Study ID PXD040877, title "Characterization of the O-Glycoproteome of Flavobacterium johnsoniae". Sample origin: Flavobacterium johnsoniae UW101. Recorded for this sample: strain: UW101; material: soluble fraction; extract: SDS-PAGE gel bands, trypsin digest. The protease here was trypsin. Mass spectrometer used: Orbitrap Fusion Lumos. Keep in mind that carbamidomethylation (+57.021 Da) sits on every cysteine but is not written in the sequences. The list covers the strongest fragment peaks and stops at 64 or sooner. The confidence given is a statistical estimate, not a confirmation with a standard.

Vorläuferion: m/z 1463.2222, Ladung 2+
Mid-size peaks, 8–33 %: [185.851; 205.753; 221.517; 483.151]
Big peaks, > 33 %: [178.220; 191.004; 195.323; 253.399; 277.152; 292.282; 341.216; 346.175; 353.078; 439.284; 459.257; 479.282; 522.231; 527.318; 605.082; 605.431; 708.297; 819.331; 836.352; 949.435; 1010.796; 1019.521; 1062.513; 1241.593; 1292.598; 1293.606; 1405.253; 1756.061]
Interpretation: YISLVNLIM(+15.99)DQEVVTELIQGECNTK
Posterior probability: 90%
Competing matches: nothing close
Modifications: oxidation on M9
Mass error: -7.3 ppm
Bonds covered: 7 of 24
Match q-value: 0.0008
Source protein: Lipid-A-disaccharide synthase (Fjoh_1427, A5FK15)
Position in protein: 299-323
Assignments:
b2	277.152
internal NLI	341.216
b3-H2O	346.175
b4-H2O	459.257
y4	522.231
y6	708.297
y7-NH3	819.331
y7	836.352
y8	949.435
y9	1062.513
y11	1292.598
y11 M+1	1293.606